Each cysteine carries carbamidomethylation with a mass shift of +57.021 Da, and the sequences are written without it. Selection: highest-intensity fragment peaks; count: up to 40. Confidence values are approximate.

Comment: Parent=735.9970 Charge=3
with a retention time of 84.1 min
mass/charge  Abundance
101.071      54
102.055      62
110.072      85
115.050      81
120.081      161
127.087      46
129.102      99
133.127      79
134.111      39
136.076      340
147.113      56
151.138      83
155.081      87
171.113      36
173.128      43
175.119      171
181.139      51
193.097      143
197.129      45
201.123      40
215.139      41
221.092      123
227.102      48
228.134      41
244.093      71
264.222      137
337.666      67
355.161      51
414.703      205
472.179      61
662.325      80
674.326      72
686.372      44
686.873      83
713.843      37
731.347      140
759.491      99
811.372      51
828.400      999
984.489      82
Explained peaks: 175.119 y1 +R | 674.326 y5 | 337.666 y5(2+) | 731.347 y6 +G | 828.400 y7 +P | 414.703 y7(2+) | 984.489 y9 +GV | 115.050 b1 +(carb)-A | 244.093 b2 +E | 472.179 b4 +NN | 811.372 y7-NH3 | 127.087 internal-PG-CO | 155.081 internal-PG | 193.097 internal-GY-CO | 197.129 internal-VP | 221.092 internal-GY | 228.134 internal-VGA | 102.055 imm E | 136.076 imm Y
Proposed peptides:
#1 (carb)-AENNSEVGASGYGVPGPTWDR 90%
Modified residues: carbamylation on the N-terminus | Theoretical neutral mass: 2204.9723 Da | Explained intensity: 67% | Bond coverage: 8 of 20 | Protein: ATP-dependent RNA helicase A (DHX9, Q08211) | Residues: 121-141 | Taxon: Homo sapiens | Observed mass: 2204.969 Da

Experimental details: Derived from Homo sapiens. Experimental condition: material: T lymphocyte nuclei; extract: TiO2 phosphopeptide enrichment; silac mix: resting vs IL-2 stimulated 5 min. Protease: trypsin. Dissociation method: HCD.